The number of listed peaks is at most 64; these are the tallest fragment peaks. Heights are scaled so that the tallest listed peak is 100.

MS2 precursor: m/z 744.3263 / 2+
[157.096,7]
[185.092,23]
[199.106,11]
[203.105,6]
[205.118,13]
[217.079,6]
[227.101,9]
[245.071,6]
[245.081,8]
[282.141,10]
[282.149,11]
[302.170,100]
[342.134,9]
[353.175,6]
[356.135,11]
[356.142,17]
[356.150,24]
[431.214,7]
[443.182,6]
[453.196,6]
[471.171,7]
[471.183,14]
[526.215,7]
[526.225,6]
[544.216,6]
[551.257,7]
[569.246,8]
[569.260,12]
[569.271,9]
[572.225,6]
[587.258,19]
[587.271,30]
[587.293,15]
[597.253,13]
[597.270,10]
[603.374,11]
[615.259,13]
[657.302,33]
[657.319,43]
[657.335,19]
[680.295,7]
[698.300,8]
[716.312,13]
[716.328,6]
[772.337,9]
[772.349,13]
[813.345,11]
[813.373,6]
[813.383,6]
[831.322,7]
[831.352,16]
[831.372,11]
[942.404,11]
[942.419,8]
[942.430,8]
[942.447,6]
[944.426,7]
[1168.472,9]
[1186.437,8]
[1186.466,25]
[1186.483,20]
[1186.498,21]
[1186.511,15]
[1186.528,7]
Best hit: DEPTTATDPEEPSV
Posterior probability: 0.99
Modifications: none; Formula: C61H94N14O29; Precursor mass error: +4.7 ppm; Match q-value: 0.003; Protein match: NEDD4-like E3 ubiquitin-protein ligase WWP2 (WWP2, O00308); Location: 237-250; Taxon: Homo sapiens; Observed mass: 1486.638 Da; Stretches of unproven order: D1-E2, P9-E10, S13-V14
Peak labels:
[157.096,7] [unknown]
[185.092,23] [unknown]
[199.106,11] [unknown]
[203.105,6] [unknown]
[205.118,13] [y2]
[217.079,6] [a2]
[227.101,9] [unknown]
[245.071,6] [unknown]
[245.081,8] [b2]
[282.141,10] [unknown]
[282.149,11] [unknown]
[302.170,100] [y3]
[342.134,9] [b3]
[353.175,6] [unknown]
[356.135,11] [unknown]
[356.142,17] [int PEE]
[356.150,24] [unknown]
[431.214,7] [y4]
[443.182,6] [b4]
[453.196,6] [int PEEP]
[471.171,7] [int DPEE]
[471.183,14] [unknown]
[526.215,7] [b5-H2O]
[526.225,6] [unknown]
[544.216,6] [b5]
[551.257,7] [unknown]
[569.246,8] [unknown]
[569.260,12] [unknown]
[569.271,9] [unknown]
[572.225,6] [unknown]
[587.258,19] [unknown]
[587.271,30] [a6]
[587.293,15] [unknown]
[597.253,13] [b6-H2O]
[597.270,10] [unknown]
[603.374,11] [unknown]
[615.259,13] [b6]
[657.302,33] [y6]
[657.319,43] [unknown]
[657.335,19] [unknown]
[680.295,7] [unknown]
[698.300,8] [b7-H2O]
[716.312,13] [b7]
[716.328,6] [unknown]
[772.337,9] [y7]
[772.349,13] [unknown]
[813.345,11] [b8-H2O]
[813.373,6] [unknown]
[813.383,6] [unknown]
[831.322,7] [b8]
[831.352,16] [unknown]
[831.372,11] [unknown]
[942.404,11] [unknown]
[942.419,8] [unknown]
[942.430,8] [unknown]
[942.447,6] [unknown]
[944.426,7] [y9]
[1168.472,9] [b11-H2O]
[1186.437,8] [unknown]
[1186.466,25] [unknown]
[1186.483,20] [b11]
[1186.498,21] [unknown]
[1186.511,15] [unknown]
[1186.528,7] [unknown]

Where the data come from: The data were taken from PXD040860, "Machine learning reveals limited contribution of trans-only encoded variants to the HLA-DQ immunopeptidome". Taxon: Homo sapiens. The sample: run type: fraction series; strain: IHW09093; material: HLA-homozygous B lymphoblastoid cells; medium: RPMI with 15% fetal bovine serum and sodium pyruvate; extract: HLA-DQ-bound peptides (SPVL3 antibody affinity eluate); fraction: RP-HPLC fraction 17. The peptides were analyzed without enzymatic digestion. MS/MS acquired on TripleTOF 5600.